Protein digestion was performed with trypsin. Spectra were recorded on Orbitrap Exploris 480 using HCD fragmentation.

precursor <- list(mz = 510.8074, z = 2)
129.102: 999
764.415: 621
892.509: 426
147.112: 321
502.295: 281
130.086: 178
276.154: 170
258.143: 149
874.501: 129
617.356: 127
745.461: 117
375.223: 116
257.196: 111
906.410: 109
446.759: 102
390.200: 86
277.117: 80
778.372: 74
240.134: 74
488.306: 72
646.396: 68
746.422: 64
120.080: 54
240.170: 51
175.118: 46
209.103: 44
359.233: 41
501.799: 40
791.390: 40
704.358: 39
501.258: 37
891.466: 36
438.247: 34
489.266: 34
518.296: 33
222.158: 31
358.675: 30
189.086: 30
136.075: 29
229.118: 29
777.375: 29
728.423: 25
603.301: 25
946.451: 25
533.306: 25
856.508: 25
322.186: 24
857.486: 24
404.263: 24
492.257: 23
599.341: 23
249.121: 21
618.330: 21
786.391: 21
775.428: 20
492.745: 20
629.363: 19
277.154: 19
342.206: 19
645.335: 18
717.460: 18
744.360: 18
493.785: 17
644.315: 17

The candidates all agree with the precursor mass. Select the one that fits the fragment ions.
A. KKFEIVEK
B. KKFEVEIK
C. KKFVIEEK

A, that is, KKFEIVEK. Match counts for b and y ions: 14 for A, 10 for B and 10 for C.

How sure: 99%
Fragment matches: 147.112 [y1]; 276.154 [y2]; 375.223 [y3]; 488.306 [y4]; 617.356 [y5]; 764.415 [y6]; 892.509 [y7]; 446.759 [y7++]; 257.196 [b2]; 404.263 [b3]; 533.306 [b4]; 646.396 [b5]; 745.461 [b6]; 874.501 [b7]; 129.102 [y1-H2O]; 130.086 [y1-NH3]; 258.143 [y2-H2O]; 599.341 [y5-H2O]; 438.247 [y7-NH3++]; 240.170 [b2-NH3]; 629.363 [b5-NH3]; 728.423 [b6-NH3]; 717.460 [a6]; 501.799 [prec-H2O++]; 502.295 [prec-NH3++]; 229.118 [internal-VE]; 249.121 [internal-FE-CO]; 277.117 [internal-FE]; 390.200 [internal-FEI]; 489.266 [internal-FEIV]; 518.296 [internal-KFEI]; 120.080 [F immonium]